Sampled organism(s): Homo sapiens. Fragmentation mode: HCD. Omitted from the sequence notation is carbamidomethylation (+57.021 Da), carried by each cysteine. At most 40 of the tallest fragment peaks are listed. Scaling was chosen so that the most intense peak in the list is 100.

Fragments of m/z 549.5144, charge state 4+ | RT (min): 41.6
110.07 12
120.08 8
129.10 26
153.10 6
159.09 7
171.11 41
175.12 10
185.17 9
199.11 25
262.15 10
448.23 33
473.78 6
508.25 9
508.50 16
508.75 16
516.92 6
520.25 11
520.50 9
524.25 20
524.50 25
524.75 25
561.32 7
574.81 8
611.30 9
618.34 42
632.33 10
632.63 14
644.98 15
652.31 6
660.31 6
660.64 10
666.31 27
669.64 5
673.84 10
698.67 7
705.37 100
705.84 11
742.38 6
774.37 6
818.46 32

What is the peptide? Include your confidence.
TPTSFNHM[Oxidation]DSDKLSGLWSR (very high, 99%)

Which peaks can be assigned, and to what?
[(175.12, "y1"), (262.15, "y2"), (448.23, "y3"), (561.32, "y4"), (618.34, "y5"), (705.37, "y6"), (818.46, "y7"), (473.78, "y8^2+"), (574.81, "y10^2+"), (632.33, "y11^2+"), (705.84, "y12^2+"), (774.37, "y13^2+"), (632.63, "y16^3+"), (666.31, "y17^3+"), (698.67, "y18^3+"), (524.25, "y18^4+"), (199.11, "b2"), (673.84, "y12-64^2+"), (171.11, "a2"), (110.07, "immonium H"), (120.08, "immonium F"), (159.09, "immonium W"), (524.50, "y18^4+ iso1"), (524.75, "y18^4+ iso2")]